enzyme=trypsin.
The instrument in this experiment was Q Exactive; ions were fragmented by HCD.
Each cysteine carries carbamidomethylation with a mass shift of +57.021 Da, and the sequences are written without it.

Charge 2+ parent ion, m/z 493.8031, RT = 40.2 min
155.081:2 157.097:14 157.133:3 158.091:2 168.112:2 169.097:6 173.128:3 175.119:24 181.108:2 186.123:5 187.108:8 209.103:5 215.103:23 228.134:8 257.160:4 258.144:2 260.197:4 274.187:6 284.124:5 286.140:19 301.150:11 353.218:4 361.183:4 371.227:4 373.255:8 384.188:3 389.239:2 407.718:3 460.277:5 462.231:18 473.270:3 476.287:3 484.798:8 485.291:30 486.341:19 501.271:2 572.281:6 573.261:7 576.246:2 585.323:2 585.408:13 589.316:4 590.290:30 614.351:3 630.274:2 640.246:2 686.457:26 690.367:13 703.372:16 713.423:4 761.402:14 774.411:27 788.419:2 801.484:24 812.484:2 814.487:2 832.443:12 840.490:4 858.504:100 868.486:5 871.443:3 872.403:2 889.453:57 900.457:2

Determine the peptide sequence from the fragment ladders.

Precursor (2+) at m/z 493.8031: neutral mass 985.592 Da.

From the C-terminus, the y series, with water plus one proton (19.018) as its origin:
y1 175.119: +156.101 = R
y2 274.187: +99.068 = V
y3 373.255: +99.068 = V
y4 486.341: +113.086 = L/I
y5 585.408: +99.067 = V
y6 686.457: +101.049 = T
y7 801.484: +115.027 = D
y8 858.504: +57.020 = G
From the final y ion to the full peptide (MH+): 128.09 = K

Series: b; read from: N-terminus; start: a proton (1.007):
b2 186.123: +185.116 = perhaps G + K (order unknown)
b3 301.150: +115.027 = D
b5 501.271: +200.121 = perhaps L/I + S, or T + V (order unknown)
b6 614.351: +113.080 = L/I
b7 713.423: +99.072 = V
b8 812.484: +99.061 = V
Remainder from the last b ion to MH+ minus water: 156.10 = R

The match is KGDTVLVVR (calculated mass 985.592 Da). These steps cannot tell L from I.

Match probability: 99%
Peak identities: [(858.504, "y8"), (485.291, "prec-NH3 2+"), (686.457, "y6"), (175.119, "y1"), (801.484, "y7"), (486.341, "y4"), (585.408, "y5"), (301.150, "b3"), (484.798, "prec-H2O 2+"), (373.255, "y3"), (169.097, "b2-NH3"), (274.187, "y2"), (284.124, "b3-NH3"), (186.123, "b2"), (713.423, "b7"), (840.490, "y8-H2O"), (257.160, "y2-NH3"), (614.351, "b6"), (384.188, "b4-H2O"), (473.270, "a5"), (812.484, "b8"), (501.271, "b5"), (168.112, "b2-H2O"), (158.091, "y1-NH3")]
Further peaks fit a co-eluting peptide: VGAATEAELK (2+), giving b2 157.097, b3 228.134, y2 260.197, y3 389.239, y4 460.277, y5 589.316, y6 690.367, y7 761.402, y8 832.443